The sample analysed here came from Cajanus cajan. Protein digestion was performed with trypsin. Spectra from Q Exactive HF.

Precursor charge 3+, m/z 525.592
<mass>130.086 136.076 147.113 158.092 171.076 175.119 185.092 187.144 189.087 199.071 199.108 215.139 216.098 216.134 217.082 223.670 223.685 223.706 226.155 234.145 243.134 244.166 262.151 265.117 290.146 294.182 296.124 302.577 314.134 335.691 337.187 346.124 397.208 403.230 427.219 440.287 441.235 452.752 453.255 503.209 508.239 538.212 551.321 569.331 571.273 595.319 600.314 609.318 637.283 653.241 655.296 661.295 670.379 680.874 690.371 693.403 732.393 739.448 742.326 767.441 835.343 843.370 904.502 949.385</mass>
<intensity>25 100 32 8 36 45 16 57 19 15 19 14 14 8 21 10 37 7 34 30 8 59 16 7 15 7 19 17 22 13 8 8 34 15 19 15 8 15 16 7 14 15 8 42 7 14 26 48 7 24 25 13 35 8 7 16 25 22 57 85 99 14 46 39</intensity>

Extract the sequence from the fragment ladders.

The precursor m/z of 525.592 at charge 3+ translates to a neutral mass of 1573.754 Da.

Reading from the C-terminal end, the y series starts at water plus a proton (19.018):
y1 147.113: +128.095 = K
y2 234.145: +87.032 = S
y3 397.208: +163.063 = Y
y5 655.296: +258.088 = maybe E + E
y6 742.326: +87.030 = S
y7 843.370: +101.044 = T
Subtract the last y ion from the whole peptide (MH+): 731.39 = a gap of unknown composition

b series, N-terminal residue first, counted from a proton (1.007):
b2 226.155: +225.148 = a gap consistent with K + P
b4 440.287: +214.132 = a gap consistent with L/I + T
b5 569.331: +129.044 = E
b6 732.393: +163.062 = Y

Reading, N- to C-terminus: (225.148 Da)(214.132 Da)EYTS(258.088 Da)YSK (unresolved stretches are given as masses).

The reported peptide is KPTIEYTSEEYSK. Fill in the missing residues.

KP accounts for the 225.148 gap (calc. 225.148).
TI accounts for the 214.132 gap (calc. 214.132).
EE accounts for the 258.088 gap (calc. 258.085).
The whole peptide comes to 1573.751 Da, against 1573.754 measured.

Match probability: 99%
Fragment matches: immonium Y = 136.076, y6 = 742.326, b5 = 569.331, y3 = 397.208, b2 = 226.155, y1 = 147.113, y2 = 234.145, y1-NH3 = 130.086, b6 = 732.393, y5 = 655.296, y3^2+ = 199.108, b4 = 440.287, y4-H2O = 508.239, y7 = 843.370, int. SEE = 346.124, y2-H2O = 216.134, int. PTIE = 441.235, b5-H2O = 551.321, y5-H2O = 637.283